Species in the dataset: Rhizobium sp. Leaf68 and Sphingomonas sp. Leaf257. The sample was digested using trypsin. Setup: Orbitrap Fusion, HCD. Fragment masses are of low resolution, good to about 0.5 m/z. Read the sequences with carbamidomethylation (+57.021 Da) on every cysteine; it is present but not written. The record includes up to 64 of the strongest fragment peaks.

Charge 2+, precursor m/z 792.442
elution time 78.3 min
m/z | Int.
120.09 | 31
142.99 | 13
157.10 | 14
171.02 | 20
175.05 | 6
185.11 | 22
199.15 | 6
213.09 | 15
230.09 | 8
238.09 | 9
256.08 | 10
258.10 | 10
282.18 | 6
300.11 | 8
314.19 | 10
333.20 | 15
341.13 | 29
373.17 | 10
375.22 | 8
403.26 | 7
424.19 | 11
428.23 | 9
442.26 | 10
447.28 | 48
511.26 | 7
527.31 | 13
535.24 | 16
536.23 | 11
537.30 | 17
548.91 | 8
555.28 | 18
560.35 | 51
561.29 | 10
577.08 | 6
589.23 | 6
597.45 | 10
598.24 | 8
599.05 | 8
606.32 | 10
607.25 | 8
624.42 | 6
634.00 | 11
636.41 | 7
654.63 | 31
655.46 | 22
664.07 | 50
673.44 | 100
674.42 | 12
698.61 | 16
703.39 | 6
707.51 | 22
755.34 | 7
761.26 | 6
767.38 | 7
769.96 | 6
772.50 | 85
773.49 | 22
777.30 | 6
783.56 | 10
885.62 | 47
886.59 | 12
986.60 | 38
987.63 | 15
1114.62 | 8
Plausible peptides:
  GLSPDQTLVLINGTR [almost certain]
Modifications: none
Formula: C68H118N20O23
Share of listed intensity explained: 58%
Annotated peaks: 157.10 is y1-H2O | 171.02 is b2 | 175.05 is y1 | 230.09 is a3 | 258.10 is b3 | 333.20 is y3 | 442.26 is a5 | 447.28 is y4 | 548.91 is y10-H2O(2+) | 560.35 is y5 | 561.29 is y5 iso1 | 664.07 is y12(2+) | 673.44 is y6 | 674.42 is y6 iso1 | 698.61 is y13-H2O(2+) | 707.51 is y13(2+) | 772.50 is y7 | 773.49 is y7 iso1 | 783.56 is p-H2O(2+) | 885.62 is y8 | 886.59 is y8 iso1 | 986.60 is y9 | 987.63 is y9 iso1 | 1114.62 is y10